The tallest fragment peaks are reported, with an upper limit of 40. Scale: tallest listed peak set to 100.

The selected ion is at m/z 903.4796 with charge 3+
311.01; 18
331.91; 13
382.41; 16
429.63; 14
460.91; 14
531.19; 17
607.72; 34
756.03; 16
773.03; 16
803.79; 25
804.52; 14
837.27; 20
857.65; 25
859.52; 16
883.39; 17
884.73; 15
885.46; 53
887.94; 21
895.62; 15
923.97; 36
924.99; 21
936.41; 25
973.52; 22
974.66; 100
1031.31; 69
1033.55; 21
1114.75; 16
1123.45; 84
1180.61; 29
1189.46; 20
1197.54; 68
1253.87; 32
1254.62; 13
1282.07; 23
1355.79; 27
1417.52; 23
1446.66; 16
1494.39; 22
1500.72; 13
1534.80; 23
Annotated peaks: 974.66 (y18^2+), 1123.45 (y21^2+), 1031.31 (y19^2+), 1197.54 (y22^2+), 923.97 (y17^2+), 607.72 (b12-H2O^2+ or y11^2+), 1253.87 (y23^2+), 857.65 (y8), 1282.07 (b24^2+), 1534.80 (b15-NH3), 973.52 (b10-NH3), 1114.75 (y21-H2O^2+), 895.62 (y16^2+), 429.63 (y8^2+)
Peptide matches: {"TTLFNALTGANQYVGNWPGVTVEKK": "probable, 90%"}
Monoisotopic mass: 2707.3970 Da | Precursor mass error: +7.4 ppm | Bonds covered: 9 of 24 | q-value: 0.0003 | Species: Akkermansia muciniphila | Precursor neutral mass: 2707.417 Da

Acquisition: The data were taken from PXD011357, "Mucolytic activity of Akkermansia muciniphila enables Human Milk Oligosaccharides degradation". The sample is from Akkermansia muciniphila ATCC BAA-835. Conditions of this sample: strain: Muc T (ATCC BAA-835); material: cells; genotype: wild type; medium: basal medium with 0.5% purified mucin; time: 15 h. The proteins underwent trypsin digestion. Mass spectrometer: LTQ Orbitrap. Fragmentation method: CID. Fragments were measured at unit resolution, so match them within 0.5 m/z.